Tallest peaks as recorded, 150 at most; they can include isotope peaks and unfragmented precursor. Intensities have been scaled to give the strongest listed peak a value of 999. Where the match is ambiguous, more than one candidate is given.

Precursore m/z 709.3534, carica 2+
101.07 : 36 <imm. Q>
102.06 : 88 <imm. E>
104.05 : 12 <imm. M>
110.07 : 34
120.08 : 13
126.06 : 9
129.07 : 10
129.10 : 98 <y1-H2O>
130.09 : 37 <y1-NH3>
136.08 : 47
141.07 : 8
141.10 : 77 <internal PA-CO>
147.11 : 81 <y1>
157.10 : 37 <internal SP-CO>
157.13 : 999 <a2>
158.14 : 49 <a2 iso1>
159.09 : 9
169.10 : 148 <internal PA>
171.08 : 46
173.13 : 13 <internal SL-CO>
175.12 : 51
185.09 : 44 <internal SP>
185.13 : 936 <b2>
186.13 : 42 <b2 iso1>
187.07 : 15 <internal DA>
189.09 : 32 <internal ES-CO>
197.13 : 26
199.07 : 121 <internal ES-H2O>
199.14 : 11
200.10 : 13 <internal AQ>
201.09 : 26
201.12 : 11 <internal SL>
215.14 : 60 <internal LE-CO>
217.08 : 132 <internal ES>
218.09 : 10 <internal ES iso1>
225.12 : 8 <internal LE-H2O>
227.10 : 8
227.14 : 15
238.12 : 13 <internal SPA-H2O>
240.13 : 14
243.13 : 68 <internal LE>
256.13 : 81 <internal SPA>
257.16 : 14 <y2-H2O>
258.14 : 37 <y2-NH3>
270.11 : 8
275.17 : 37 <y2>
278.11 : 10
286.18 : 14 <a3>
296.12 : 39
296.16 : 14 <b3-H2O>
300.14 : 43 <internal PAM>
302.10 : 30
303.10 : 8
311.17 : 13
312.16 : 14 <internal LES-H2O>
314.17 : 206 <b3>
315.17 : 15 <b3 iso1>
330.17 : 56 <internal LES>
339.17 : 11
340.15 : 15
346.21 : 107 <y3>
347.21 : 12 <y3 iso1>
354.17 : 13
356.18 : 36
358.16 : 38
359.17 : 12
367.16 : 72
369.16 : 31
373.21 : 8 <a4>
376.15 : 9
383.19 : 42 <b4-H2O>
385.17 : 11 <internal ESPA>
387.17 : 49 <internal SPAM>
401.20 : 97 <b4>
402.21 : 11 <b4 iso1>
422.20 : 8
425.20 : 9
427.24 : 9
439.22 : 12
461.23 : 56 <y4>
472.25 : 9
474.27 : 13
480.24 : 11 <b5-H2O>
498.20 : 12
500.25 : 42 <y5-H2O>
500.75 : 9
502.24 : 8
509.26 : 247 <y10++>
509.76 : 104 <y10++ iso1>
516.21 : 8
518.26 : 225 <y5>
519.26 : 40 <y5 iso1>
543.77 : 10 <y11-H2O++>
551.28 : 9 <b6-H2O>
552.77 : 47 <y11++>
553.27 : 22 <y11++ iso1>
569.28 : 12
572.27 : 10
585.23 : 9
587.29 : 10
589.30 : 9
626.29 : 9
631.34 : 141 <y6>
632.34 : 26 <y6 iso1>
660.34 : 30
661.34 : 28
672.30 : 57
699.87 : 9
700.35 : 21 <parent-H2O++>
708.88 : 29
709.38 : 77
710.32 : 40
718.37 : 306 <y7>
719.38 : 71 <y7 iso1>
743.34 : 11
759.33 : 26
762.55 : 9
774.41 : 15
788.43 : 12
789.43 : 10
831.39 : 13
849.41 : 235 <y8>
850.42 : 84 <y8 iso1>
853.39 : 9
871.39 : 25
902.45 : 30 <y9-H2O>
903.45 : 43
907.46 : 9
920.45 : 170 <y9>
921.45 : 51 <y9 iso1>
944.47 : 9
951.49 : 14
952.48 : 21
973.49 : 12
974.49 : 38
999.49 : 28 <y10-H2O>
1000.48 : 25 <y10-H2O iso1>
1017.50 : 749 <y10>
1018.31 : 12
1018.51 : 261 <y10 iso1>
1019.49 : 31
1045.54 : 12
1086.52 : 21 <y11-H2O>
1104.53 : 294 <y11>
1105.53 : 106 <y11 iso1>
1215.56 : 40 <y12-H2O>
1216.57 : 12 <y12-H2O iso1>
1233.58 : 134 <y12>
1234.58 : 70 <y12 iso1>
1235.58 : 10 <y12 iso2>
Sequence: ALESPAMSLGDAQK
Confidence in the match: secure
Modifications: none; Monoisotopic mass: 1416.6919 Da; Mass error: +0.3 ppm; Intensity explained: 84%; Backbone bonds with an ion: 12 of 13; Protein: Tetratricopeptide repeat protein (MXAN_3438, Q1D6T8); Protein's organism: Myxococcus xanthus; Measured neutral mass: 1416.692 Da

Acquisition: Sampled organism(s): Myxococcus xanthus DK 1622. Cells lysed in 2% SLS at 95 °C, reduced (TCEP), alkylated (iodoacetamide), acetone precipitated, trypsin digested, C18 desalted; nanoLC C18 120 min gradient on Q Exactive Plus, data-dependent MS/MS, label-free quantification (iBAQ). Enzymatic digestion was performed using trypsin.